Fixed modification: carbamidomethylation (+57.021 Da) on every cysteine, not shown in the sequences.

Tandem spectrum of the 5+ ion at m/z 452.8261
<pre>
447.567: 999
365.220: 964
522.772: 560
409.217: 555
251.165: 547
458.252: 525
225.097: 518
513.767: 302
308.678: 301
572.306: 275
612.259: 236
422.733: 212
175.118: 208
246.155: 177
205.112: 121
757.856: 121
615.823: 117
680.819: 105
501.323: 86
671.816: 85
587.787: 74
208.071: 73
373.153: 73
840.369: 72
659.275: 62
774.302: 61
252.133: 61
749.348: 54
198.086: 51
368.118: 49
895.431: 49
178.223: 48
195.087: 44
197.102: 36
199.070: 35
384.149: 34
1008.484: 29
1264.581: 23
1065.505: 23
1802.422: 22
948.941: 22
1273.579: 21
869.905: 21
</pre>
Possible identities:
#1 SHPGGGDHVFIQGHASPGIYAR [probable]
Molecular formula: C100H146N32O29; Monoisotopic mass: 2259.0933 Da; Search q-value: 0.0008; Protein match: Pyruvate dehydrogenase E1 component (aceE, A0R0B0); Position in protein: 157-178; Order taken from the database: S1-H2, P3-H8, V9-A15, S16-G18
Ion assignments: [(175.118, "y_1"), (246.155, "y_2"), (409.217, "y_3"), (205.112, "y_3^2+"), (225.097, "b_2"), (373.153, "b_8^2+"), (749.348, "b_15^2+"), (869.905, "b_18^2+"), (197.102, "a_2"), (384.149, "internal-PGGGD")]

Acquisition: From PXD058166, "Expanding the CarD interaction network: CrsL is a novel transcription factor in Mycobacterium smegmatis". The biological material was derived from Mycolicibacterium smegmatis. The sample: material: cells; genotype: CarD-FLAG; treatment: anhydrotetracycline induction; dose: 1 ng/mL anhydrotetracycline; time: stationary phase (24 h); medium: Middlebrook 7H9 with 0.2% glycerol and 0.05% Tween 80; extract: anti-FLAG immunoprecipitation eluate. The digestion used trypsin. Recorded with HCD fragmentation (instrument: Orbitrap Fusion Lumos).